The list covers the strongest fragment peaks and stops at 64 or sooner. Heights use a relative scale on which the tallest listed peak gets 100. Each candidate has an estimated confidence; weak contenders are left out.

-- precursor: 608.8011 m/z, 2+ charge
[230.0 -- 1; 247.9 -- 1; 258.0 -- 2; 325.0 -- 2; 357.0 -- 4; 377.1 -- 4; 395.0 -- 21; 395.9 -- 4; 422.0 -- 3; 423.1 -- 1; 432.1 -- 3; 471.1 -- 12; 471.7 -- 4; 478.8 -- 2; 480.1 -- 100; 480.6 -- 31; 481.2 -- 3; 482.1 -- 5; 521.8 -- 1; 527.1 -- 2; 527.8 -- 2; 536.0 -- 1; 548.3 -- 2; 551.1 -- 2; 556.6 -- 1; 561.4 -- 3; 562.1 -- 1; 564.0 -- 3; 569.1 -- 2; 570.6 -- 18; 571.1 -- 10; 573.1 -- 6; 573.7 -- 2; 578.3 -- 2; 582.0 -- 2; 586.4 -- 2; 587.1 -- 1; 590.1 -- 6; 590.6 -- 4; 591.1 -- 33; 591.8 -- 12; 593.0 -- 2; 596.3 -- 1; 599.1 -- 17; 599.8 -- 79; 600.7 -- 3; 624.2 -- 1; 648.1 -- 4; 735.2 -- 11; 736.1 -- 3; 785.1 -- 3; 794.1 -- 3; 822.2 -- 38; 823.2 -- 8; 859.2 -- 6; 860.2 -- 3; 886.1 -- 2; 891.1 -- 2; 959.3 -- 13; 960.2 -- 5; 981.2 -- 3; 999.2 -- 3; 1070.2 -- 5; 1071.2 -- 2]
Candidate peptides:
1) [Gln->pyro-Glu]-QM[Oxidation]VIENAREK	leaning, 70%
Peak labels: y2-H2O at 258.0; y3 at 432.1; b4 at 471.1; y8^2 at 480.1; y5-H2O at 599.1; precursor-H2O^2 at 599.8; b7 at 785.1; y7 at 859.2; y7 13C at 860.2; b9 at 1070.2; b9 13C at 1071.2

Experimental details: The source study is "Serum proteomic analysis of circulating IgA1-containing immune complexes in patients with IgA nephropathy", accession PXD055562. Sample organism: Homo sapiens. The protease here was trypsin. Acquisition was done on LTQ Orbitrap Velos. MS2 resolution: low (0.5 m/z tolerance).